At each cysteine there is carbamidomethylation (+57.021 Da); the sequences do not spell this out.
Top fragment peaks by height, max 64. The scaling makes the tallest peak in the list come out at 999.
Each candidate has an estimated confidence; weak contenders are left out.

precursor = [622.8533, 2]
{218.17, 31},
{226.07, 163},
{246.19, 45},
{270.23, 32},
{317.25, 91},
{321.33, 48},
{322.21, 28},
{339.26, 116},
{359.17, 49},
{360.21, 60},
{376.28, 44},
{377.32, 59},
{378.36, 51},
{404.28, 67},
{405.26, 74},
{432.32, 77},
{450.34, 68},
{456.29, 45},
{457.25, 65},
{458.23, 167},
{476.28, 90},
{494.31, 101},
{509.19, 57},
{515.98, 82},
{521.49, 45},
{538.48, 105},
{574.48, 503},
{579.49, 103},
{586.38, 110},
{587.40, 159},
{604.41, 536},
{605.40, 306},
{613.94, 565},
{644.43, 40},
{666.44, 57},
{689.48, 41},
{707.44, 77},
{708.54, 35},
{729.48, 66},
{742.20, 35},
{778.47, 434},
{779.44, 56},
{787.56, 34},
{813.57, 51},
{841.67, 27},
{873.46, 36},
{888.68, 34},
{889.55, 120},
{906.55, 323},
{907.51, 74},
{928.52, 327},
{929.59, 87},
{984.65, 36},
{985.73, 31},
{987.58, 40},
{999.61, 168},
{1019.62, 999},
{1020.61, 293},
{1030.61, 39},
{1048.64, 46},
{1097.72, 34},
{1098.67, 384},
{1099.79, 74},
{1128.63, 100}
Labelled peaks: 246.19 y2, 317.25 y3, 432.32 y4, 579.49 y5, 707.44 y6, 778.47 y7, 906.55 y8, 1019.62 y9, 574.48 y10 2+, 226.07 b2, 339.26 b3, 538.48 b5, 666.44 b6, 813.57 b7, 928.52 b8, 999.61 b9, 1098.67 b10, 689.48 y6-H2O, 889.55 y8-NH3, 321.33 b3-H2O, 450.34 b4-NH3, 613.94 precursor-H2O 2+, 708.54 y6 isotope, 779.44 y7 isotope, 907.51 y8 isotope, 929.59 b8 isotope, 1020.61 y9 isotope, 1099.79 b10 isotope
ID: PKLQAQFDAVK
Match confidence: 99%
Bond coverage: 10 of 10; Organism: Staphylococcus aureus; Precursor neutral mass: 1243.692 Da; Termini: one end was not made by the enzyme; Order not shown by the fragments: none

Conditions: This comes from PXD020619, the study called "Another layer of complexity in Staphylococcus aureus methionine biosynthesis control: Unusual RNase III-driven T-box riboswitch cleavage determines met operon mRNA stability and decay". This one is from Staphylococcus aureus subsp. aureus str. Newman. Proteins were proteolysed with trypsin. Low-resolution MS/MS; allow 0.5 m/z on fragment masses.